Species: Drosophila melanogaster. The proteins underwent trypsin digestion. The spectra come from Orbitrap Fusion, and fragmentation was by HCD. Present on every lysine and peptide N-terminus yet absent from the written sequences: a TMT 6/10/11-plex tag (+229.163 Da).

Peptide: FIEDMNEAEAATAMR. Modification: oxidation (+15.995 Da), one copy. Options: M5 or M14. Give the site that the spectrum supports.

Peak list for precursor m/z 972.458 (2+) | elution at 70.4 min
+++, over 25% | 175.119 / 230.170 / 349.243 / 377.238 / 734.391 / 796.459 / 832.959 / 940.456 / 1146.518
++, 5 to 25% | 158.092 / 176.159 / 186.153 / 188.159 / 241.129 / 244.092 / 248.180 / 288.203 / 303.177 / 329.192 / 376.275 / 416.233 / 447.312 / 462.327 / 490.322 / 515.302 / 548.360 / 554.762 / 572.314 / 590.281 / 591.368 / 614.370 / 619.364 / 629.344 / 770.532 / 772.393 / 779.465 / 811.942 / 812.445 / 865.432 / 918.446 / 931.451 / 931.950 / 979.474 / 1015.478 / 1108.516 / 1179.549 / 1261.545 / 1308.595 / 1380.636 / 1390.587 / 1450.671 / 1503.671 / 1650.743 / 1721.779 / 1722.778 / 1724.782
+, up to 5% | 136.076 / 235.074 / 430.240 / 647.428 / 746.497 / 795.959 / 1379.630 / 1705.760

ion(s): b5 at 865.432, b7 at 1108.516 and b9 at 1308.595 | fits: M14 | does not fit: M5. M14 is the modified position, so the peptide reads FIEDMNEAEAATAM[+15.9949]R.

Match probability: 0.99
Peaks accounted for: y1-NH3 at 158.092, y1 at 175.119, whole tag at 230.170, y3-CH4SO at 329.192, a1 at 349.243, b1 at 377.238, y4-CH4SO at 430.240, a2 at 462.327, b2 at 490.322, y6-CH4SO at 572.314, a3 at 591.368, b3 at 619.364, b4 at 734.391, y8-CH4SO at 772.393, b5 at 865.432, parent-CH4SO²⁺ at 940.456, b6 at 979.474, y10-CH4SO at 1015.478, b7 at 1108.516, y11-CH4SO at 1146.518, b8 at 1179.549, y12-CH4SO at 1261.545, b9 at 1308.595, b10 at 1379.630, b10 M+1 at 1380.636, y13-CH4SO at 1390.587, b11 at 1450.671, y14-CH4SO at 1503.671